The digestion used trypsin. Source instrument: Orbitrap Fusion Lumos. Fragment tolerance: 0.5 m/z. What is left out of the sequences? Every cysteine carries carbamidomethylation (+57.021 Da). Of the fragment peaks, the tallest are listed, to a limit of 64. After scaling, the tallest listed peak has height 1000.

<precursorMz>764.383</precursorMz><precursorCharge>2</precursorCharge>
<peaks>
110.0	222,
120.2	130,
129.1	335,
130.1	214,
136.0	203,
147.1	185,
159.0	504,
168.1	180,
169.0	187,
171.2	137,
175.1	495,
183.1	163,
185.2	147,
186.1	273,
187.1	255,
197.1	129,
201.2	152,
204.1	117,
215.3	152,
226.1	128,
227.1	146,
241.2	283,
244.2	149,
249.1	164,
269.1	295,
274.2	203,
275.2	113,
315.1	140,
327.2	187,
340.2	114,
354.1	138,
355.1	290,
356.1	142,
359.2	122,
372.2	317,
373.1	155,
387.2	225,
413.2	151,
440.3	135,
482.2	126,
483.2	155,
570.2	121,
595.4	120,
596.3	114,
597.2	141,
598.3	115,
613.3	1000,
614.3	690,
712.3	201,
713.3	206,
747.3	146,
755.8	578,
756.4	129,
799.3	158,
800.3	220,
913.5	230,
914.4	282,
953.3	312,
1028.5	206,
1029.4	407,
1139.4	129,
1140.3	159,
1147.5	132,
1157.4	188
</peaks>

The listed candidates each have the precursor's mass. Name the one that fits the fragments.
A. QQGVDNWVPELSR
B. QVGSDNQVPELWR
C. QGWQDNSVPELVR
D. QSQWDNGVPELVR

Select C (QGWQDNSVPELVR). b and y ions with a match: 2 for A, 3 for B, 10 for C and 5 for D.

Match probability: 99%
Annotation: 159.0 imm(W), 168.1 b2-H2O, 169.0 b2-NH3, 175.1 y1, 186.1 b2, 274.2 y2, 354.1 b3-H2O, 355.1 b3-NH3, 372.2 b3, 387.2 y3, 482.2 b4-H2O, 483.2 b4-NH3, 595.4 y5-H2O, 597.2 b5-H2O, 613.3 y5, 712.3 y6, 755.8 p-H2O++, 799.3 y7 or b7-NH3, 913.5 y8, 1028.5 y9